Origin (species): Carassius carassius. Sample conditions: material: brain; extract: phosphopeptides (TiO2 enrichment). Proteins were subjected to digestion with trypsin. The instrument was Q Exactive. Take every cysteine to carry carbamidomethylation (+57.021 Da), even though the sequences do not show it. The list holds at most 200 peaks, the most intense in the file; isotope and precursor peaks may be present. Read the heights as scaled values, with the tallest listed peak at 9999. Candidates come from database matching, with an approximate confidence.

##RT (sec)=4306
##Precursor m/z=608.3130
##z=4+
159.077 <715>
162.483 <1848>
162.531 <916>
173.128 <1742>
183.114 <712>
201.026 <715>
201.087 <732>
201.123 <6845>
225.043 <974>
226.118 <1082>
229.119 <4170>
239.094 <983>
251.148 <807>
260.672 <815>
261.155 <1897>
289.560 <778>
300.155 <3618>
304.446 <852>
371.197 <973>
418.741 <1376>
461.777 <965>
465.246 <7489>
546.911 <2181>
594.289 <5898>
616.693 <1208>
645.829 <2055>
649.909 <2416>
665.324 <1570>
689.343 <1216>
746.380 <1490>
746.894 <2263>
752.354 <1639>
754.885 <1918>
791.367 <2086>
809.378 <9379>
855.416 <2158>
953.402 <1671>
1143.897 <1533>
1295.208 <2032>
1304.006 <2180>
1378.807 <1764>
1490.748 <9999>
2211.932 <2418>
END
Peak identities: 261.155 y2 +NK, 465.246 y4 +GF, 594.289 y5 +E, 665.324 y6 +A, 752.354 y7 +S, 809.378 y8 +G, 229.119 b2 +DL, 300.155 b3 +A, 371.197 b4 +A, 754.885 b14^2, 791.367 y8-H2O, 645.829 b12-H2O^2, 1490.748 b14-H2O, 746.380 b14-NH3^2, 201.123 a2, 159.077 internal-SA, 201.087 internal-AE, 251.148 internal-HI
Candidate peptides:
1. DLAAEQNKHITSISIGSAEGFNK (90%)
Theoretical neutral mass: 2429.2187 Da | Precursor error: +1.7 ppm | Cleavages seen: 10 of 22 | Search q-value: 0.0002 | Source protein: Cytoplasmic dynein 1 heavy chain 1 (LOC113098458, A0A6P6PDZ4) | Precursor neutral mass: 2429.223 Da | Stretches of unproven order: D1-L2, E5-S14, G20-F21, N22-K23